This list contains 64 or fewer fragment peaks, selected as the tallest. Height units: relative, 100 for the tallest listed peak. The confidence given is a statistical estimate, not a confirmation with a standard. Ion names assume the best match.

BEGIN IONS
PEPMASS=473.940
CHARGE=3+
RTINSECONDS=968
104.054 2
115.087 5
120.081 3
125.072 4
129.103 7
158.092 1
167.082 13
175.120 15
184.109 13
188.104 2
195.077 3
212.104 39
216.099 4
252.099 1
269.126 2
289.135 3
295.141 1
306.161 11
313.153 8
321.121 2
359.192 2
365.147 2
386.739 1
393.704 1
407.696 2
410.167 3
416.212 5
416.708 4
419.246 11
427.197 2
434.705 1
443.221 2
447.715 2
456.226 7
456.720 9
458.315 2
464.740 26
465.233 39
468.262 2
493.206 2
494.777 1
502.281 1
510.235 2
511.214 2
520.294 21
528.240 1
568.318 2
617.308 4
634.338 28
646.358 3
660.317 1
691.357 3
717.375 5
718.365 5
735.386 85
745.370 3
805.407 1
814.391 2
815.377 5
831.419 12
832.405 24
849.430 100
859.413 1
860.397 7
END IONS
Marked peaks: 120.081 (imm(F)), 158.092 (y1-17), 175.120 (y1), 386.739 (y7^2+), 458.315 (y4), 468.262 (precursor-17^3+), 494.777 (y9^2+), 568.318 (y10^2+), 646.358 (y12^2+)
Interpretation: KGVFTDGEKAVLR
Assignment confidence: fairly confident, 90%
Modified residues: none | Monoisotopic mass: 1418.7882 Da | Intensity explained: 5% | Bonds covered: 6 of 12 | Source protein: CRISPR system Cmr subunit Cmr4 (DEACI_0430, A0A8S0VYA5) | Protein's organism: Acididesulfobacillus acetoxydans | Observed mass: 1418.798 Da

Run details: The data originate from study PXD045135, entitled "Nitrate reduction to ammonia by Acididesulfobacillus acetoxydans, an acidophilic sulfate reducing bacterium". Material from Acididesulfobacillus acetoxydans was analysed. Sample details: strain: DSM 29876; material: cells; medium: anoxic basal medium with glycerol and yeast extract; time: mid-exponential phase; treatment: nitrate as electron acceptor (20 mM nitrate). Digestion enzyme: trypsin. Instrument: Orbitrap Exploris 480 (fragmentation by HCD).